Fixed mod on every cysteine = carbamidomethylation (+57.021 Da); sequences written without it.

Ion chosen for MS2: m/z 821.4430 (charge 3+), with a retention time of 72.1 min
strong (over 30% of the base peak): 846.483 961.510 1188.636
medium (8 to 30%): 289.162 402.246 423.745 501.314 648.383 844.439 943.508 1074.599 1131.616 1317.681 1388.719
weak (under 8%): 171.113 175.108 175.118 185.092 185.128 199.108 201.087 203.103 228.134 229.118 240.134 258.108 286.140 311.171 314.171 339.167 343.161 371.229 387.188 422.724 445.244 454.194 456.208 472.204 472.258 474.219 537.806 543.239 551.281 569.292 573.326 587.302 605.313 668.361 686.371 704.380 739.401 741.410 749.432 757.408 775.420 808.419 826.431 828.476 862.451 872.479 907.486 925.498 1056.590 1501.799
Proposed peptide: TTTTSLVASVLAEGGLDPTFVIGGR [confident, 99%]
Mods: none
Error: +0.3 ppm
Share of listed intensity explained: 76%
Source protein: UDP-N-acetylmuramate--L-alanine ligase (murC, Q0K6M5)
Position in protein: 117-141
Organism: Cupriavidus necator
Neutral mass: 2461.307 Da
Order taken from the database: T3-L6, V10-L11
What each peak is:
y1: 175.12
y3: 289.16
y4: 402.25
y5: 501.31
y6: 648.38
y7: 749.43
y8: 846.48
y8^2: 423.75
y10^2: 537.81
y11: 1131.62
y12: 1188.64
y13: 1317.68
b2: 203.10
b6: 605.31
b7: 704.38
b8: 775.42
b9: 862.45
b11: 1074.60
b15: 1388.72
b16: 1501.80
y8-H2O: 828.48
y9-H2O^2: 472.26
b2-H2O: 185.09
b3-H2O: 286.14
b4-H2O: 387.19
b5-H2O: 474.22
b6-H2O: 587.30
b7-H2O: 686.37
b8-H2O: 757.41
b10-H2O: 943.51
b11-H2O: 1056.59
a2: 175.11
internal VA: 171.11
internal LA: 185.13
internal PT: 199.11
internal AE: 201.09
internal GGL: 228.13
internal LD: 229.12
internal AEG: 258.11
internal LAE: 314.17
internal GGLD: 343.16
internal SLVA: 371.23
internal PTFV: 445.24

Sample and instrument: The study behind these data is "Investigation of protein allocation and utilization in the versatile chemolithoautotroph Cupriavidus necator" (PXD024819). Taxon: Cupriavidus necator H16. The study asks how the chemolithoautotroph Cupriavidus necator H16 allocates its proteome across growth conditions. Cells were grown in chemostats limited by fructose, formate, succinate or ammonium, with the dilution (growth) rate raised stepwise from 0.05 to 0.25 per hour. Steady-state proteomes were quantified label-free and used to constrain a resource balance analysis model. Experimental condition: strain: H16 (DSM 428); genome: GCA_000009285.2; material: whole cells; setting: chemostat steady state; medium: minimal medium, ammonium limitation (fructose carbon source); dilution rate: 0.20 per hour. Digest: trypsin. MS/MS on Q Exactive HF, fragmentation by HCD.